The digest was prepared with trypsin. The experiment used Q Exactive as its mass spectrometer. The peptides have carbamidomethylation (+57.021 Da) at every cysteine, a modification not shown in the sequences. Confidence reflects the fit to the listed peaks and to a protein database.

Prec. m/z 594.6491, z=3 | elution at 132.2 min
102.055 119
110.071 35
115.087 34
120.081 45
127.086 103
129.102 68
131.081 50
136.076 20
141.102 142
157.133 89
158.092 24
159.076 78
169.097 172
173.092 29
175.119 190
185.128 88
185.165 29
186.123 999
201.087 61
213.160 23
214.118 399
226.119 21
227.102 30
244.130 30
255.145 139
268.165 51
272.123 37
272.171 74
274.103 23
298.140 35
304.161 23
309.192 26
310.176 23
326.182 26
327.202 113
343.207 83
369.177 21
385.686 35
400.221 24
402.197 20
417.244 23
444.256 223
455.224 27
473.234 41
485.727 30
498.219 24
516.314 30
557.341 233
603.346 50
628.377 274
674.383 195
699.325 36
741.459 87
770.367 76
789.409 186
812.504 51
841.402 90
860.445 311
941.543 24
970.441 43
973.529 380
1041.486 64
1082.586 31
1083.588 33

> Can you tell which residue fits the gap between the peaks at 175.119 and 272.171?
gap=97.052; residue=proline (P); residue mass=97.053

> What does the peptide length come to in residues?
Number of residues: 18.

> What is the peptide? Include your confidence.
SADKAPEAAEALAITAPR
Confidence in the match: 99%
Runners-up: -

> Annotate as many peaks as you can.
imm. E (102.06) | a2+ (131.08) | y1-NH3+ (158.09) | b2+ (159.08) | y1+ (175.12) | y4-NH3++ (214.12) | y2-NH3+ (255.15) | int EAA (272.12) | y2+ (272.17) | b3+ (274.10) | int APE (298.14) | y3-NH3+ (326.18) | y3+ (343.21) | int APEA (369.18) | b8++ (385.69) | b4+ (402.20) | y4+ (444.26) | b5-H2O+ (455.22) | b5+ (473.23) | b10++ (485.73) | int PEAAE (498.22) | y5+ (557.34) | y6+ (628.38) | b7+ (699.33) | y7+ (741.46) | b8+ (770.37) | y8+ (812.50) | b9+ (841.40) | y9+ (941.54) | b10+ (970.44) | b11+ (1041.49)
Looks chimeric with: NVLADASVIER [z=2] - y2+ (304.16) | b3+ (327.20) | y3+ (417.24) | y4+ (516.31) | y5+ (603.35) | y6+ (674.38) | y7+ (789.41) | y8+ (860.45) | y9+ (973.53)